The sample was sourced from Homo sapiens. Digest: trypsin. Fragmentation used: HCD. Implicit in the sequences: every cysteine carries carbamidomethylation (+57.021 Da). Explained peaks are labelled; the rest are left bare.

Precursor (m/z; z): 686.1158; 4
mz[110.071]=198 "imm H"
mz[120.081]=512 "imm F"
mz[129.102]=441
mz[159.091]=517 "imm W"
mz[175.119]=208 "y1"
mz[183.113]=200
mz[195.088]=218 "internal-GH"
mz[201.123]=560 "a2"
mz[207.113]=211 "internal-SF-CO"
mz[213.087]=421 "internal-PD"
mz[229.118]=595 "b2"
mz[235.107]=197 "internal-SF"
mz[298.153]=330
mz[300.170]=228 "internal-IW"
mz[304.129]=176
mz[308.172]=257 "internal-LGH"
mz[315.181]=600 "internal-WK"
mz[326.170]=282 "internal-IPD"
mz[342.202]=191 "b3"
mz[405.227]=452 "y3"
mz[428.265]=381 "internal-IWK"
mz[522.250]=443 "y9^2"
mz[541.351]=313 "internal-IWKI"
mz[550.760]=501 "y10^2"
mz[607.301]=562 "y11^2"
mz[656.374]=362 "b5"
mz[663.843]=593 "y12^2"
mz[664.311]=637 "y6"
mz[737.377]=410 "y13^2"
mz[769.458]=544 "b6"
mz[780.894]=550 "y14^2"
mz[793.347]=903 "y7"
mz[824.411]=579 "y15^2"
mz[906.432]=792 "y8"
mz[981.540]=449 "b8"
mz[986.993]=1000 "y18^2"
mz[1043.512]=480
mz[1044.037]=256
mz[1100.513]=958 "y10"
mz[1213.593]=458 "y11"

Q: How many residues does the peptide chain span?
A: It has 24 residues.

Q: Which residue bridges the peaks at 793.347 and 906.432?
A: The interval measures 113.085 and matches leucine or isoleucine (L/I), residue mass 113.084.

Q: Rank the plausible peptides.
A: IDIWKIPDISSFLLGHIEGSDMVR
Probability: 99%